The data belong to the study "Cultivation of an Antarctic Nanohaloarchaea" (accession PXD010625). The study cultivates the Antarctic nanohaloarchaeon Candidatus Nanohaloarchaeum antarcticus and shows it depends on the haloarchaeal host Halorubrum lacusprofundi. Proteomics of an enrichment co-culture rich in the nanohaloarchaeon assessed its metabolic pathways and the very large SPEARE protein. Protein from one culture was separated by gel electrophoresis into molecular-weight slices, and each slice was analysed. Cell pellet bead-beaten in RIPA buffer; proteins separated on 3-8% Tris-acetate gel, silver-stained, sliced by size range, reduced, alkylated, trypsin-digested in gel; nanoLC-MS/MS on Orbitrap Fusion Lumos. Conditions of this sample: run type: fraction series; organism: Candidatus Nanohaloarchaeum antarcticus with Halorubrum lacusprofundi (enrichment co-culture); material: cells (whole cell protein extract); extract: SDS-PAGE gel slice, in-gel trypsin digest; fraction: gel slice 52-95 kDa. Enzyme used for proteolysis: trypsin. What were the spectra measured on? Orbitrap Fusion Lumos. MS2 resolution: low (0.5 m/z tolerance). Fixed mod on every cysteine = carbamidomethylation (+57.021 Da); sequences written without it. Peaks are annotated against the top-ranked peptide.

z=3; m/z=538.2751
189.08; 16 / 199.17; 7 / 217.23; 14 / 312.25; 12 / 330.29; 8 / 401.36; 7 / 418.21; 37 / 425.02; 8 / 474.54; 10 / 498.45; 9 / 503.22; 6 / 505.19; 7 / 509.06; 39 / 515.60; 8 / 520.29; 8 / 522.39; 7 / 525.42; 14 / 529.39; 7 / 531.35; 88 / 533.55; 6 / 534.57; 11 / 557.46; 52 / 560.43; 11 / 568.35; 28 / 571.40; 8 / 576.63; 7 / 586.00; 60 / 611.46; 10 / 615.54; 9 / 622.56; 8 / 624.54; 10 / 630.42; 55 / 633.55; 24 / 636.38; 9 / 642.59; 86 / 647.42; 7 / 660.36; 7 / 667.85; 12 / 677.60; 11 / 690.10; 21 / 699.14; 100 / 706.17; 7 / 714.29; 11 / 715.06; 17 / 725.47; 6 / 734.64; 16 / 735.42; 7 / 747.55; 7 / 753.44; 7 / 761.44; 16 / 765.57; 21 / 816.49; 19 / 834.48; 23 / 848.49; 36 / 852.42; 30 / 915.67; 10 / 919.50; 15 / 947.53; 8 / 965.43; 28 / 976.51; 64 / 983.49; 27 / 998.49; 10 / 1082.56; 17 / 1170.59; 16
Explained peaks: 418.21: y3 +NER, 531.35: y4 +L, 630.42: y5 +V, 761.44: y6 +M, 848.49: y7 +S, 425.02: y7 2+, 919.50: y8 +A, 976.51: y9 +G, 557.46: y10 2+ +H, 1170.59: y11 +G, 586.00: y11 2+, 642.59: y12 2+ +I, 699.14: y13 2+ +I, 217.23: b2 +DT, 330.29: b3 +I, 852.42: b9, 983.49: b10 +M, 1082.56: b11 +V, 633.55: y12-H2O 2+, 690.10: y13-H2O 2+, 199.17: b2-H2O, 312.25: b3-H2O, 834.48: b9-H2O, 965.43: b10-H2O, 189.08: a2
Match: DTIIGHGASMVLNER
Estimated probability: 99%
PTMs: none | Molecular formula: C67H113N21O23S | Calculated monoisotopic mass: 1611.8039 Da | Intensity explained: 67% | Backbone bonds with an ion: 11 of 14 | Measured neutral mass: 1611.803 Da | Stretches of unproven order: D1-T2, N13-R15